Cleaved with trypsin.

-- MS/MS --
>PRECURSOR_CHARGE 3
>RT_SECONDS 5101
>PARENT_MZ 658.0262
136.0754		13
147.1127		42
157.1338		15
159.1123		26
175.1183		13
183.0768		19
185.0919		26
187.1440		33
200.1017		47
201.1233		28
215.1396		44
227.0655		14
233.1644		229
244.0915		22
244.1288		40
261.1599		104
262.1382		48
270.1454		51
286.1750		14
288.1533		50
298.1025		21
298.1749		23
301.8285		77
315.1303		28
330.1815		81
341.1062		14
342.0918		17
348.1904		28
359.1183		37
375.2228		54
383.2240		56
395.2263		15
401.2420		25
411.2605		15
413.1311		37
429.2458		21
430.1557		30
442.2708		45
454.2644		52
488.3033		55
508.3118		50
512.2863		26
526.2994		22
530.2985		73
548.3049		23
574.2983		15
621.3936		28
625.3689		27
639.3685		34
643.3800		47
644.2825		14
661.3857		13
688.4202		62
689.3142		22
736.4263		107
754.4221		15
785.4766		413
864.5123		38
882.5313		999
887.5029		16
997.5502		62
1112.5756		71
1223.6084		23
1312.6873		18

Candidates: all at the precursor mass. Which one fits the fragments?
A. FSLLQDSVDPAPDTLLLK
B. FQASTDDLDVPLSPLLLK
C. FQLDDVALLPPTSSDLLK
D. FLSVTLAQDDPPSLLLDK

D
The counts of b and y ions that match are 3 for A, 2 for B, 3 for C and 13 for D.

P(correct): 0.99
Assigned peaks: y1 147.1127; internal PS 185.0919; internal TL-CO 187.1440; internal AQ 200.1017; internal LS 201.1233; internal TL 215.1396; a2 233.1644; internal QD 244.0915; y2-H2O 244.1288; b2 261.1599; y2 262.1382; internal SVT-H2O 270.1454; internal TLA 286.1750; internal SVT 288.1533; internal PSL 298.1749; internal AQD 315.1303; b3-H2O 330.1815; b3 348.1904; internal QDD 359.1183; y3 375.2228; internal PPSL 395.2263; internal PSLL 411.2605; b4-H2O 429.2458; internal AQDD 430.1557; y4 488.3033; internal PPSLL 508.3118; b5-H2O 530.2985; b5 548.3049; internal PPSLLL 621.3936; internal PSLLLD 639.3685; b6-H2O 643.3800; b6 661.3857; y6 688.4202; y7 785.4766; y8-H2O 864.5123; y8 882.5313; y9 997.5502; y10 1112.5756; y11-NH3 1223.6084